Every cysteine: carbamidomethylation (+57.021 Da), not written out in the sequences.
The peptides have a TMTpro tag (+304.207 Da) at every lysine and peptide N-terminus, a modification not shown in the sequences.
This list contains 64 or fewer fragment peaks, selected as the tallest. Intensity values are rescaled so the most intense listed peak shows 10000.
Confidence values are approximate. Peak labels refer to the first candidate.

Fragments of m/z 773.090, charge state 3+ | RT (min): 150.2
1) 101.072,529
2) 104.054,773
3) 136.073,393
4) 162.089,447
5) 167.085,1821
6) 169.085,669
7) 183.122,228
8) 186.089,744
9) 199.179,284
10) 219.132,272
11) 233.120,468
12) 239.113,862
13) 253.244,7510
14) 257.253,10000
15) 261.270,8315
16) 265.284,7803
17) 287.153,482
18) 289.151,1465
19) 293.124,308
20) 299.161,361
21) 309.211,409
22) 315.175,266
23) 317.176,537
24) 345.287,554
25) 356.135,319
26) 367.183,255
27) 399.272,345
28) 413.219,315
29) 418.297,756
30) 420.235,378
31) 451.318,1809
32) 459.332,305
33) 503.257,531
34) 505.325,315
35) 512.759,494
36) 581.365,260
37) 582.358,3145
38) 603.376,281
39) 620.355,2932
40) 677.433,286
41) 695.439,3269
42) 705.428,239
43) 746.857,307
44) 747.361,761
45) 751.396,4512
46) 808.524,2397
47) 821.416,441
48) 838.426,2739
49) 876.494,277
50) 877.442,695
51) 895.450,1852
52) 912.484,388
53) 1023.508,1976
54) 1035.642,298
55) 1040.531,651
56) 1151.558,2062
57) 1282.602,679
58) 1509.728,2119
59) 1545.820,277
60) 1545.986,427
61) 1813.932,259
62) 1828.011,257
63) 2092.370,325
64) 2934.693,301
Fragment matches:
101.07 imm(Q)
104.05 imm(M)
418.30 b1+
451.32 y1+
505.33 b2+
582.36 y2+
620.36 b3+
677.43 y3-H2O+
695.44 y3+
751.40 b4+
808.52 y4+
838.43 b5+
877.44 b6-H2O+
895.45 b6+
1023.51 b7+
1035.64 y6+
1151.56 b8+
1282.60 b9+
1509.73 b11+
Proposed sequence: LSDMSGQQMNLLLMK, secure
Formula: C87[13C]14H175N21[15N]4O29S3
Share of listed intensity explained: 39%
Backbone bonds with an ion: 13 of 14
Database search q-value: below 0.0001
Protein match: Focadhesin (Focad, A0A8C2MMF3)
Organism: Cricetulus griseus
Measured neutral mass: 2316.248 Da
Order not shown by the fragments: N10-L11

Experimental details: The analysed material came from Cricetulus griseus. Experimental condition: run type: fraction series; strain: CHO-K1 GS; material: cells; extract: tryptic peptides, high pH reversed-phase fraction; fraction: fraction 4. The digesting enzyme was trypsin. Instrument | timsTOF Pro.